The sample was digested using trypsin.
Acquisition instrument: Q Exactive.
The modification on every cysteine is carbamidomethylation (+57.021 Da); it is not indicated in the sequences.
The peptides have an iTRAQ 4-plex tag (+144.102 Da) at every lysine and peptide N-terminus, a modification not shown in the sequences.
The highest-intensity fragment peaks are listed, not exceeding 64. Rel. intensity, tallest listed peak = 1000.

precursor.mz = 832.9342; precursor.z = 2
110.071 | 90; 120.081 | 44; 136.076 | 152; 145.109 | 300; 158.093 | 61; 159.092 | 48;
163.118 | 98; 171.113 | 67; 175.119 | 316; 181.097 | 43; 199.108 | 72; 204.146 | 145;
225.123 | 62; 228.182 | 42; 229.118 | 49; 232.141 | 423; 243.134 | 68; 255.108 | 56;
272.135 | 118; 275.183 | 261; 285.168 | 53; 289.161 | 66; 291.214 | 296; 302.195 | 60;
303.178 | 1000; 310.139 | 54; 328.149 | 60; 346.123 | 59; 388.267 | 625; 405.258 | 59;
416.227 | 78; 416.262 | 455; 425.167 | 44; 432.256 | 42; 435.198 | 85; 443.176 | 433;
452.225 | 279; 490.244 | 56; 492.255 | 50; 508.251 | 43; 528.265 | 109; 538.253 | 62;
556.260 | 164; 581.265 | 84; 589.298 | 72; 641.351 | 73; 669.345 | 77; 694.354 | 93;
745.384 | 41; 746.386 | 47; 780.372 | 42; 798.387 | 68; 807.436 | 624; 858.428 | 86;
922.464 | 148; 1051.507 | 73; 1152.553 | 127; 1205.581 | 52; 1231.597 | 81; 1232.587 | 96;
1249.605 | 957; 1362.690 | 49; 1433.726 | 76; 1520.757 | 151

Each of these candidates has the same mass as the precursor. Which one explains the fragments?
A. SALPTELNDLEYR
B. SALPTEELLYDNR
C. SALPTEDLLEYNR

C
Matched b and y ions stand at 10 for A, 11 for B and 16 for C.

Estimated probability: 0.99
Labelled peaks: 175.119 y1, 289.161 y2, 452.225 y3, 581.265 y4, 694.354 y5, 807.436 y6, 922.464 y7, 1051.507 y8, 1152.553 y9, 1249.605 y10, 1362.690 y11, 1433.726 y12, 232.141 b1, 303.178 b2, 416.262 b3, 858.428 b7, 158.093 y1-17, 272.135 y2-17, 435.198 y3-17, 1231.597 y10-18, 1232.587 y10-17, 285.168 b2-18, 204.146 a1, 275.183 a2, 388.267 a3, 171.113 PT-28 internal, 181.097 PT-18 internal, 199.108 PT internal, 225.123 LE-18 internal, 229.118 DL internal, 243.134 LE internal, 310.139 PTE-18 internal, 328.149 PTE internal, 346.123 TED internal, 443.176 PTED internal, 556.260 PTEDL internal, 669.345 PTEDLL internal, 136.076 Y immonium, 145.109 cleaved tag